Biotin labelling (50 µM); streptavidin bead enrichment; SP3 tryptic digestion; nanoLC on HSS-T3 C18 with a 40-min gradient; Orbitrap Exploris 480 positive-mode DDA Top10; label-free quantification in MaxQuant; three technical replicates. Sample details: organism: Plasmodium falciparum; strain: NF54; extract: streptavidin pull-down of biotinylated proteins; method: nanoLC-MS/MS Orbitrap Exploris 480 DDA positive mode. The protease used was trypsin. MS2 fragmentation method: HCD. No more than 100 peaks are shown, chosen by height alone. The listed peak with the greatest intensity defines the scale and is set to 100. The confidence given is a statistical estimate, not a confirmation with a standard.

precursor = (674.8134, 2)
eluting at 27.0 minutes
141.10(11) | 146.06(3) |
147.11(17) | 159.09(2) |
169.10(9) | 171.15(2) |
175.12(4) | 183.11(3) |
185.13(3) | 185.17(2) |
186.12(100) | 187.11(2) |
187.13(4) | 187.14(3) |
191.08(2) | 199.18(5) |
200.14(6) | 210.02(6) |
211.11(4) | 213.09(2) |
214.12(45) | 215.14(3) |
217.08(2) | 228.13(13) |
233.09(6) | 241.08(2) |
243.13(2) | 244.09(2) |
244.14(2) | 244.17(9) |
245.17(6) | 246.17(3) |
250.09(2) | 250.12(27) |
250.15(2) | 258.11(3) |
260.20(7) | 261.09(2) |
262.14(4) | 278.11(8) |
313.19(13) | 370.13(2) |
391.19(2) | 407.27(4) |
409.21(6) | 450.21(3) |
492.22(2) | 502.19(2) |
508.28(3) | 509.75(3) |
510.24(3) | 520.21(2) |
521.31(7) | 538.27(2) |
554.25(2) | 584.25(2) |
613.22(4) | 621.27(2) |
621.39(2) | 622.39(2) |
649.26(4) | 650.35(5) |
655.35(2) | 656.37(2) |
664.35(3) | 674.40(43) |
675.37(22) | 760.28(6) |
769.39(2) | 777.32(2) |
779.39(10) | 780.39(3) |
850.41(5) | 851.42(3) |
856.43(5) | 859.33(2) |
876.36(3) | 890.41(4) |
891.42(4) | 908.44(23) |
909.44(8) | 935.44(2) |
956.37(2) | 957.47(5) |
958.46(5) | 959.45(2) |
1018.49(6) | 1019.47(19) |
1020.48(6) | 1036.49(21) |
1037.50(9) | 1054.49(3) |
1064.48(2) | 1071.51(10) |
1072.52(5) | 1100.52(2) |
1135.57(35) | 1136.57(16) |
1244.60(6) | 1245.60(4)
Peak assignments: 147.11 y1, 250.12 a2, 261.09 b2-NH3, 262.14 y2, 278.11 b2, 391.19 y3-H2O, 409.21 y3, 508.28 y4, 655.35 y5, 769.39 y6, 856.43 y7, 957.47 y8, 1054.49 y9-NH3, 1071.51 y9, 1072.52 y9 iso1
Potential peptides:
- NYNTSNFVFDK	99%
PTMs: none | Formula: C61H85N15O20 | Observed mass: 1347.612 Da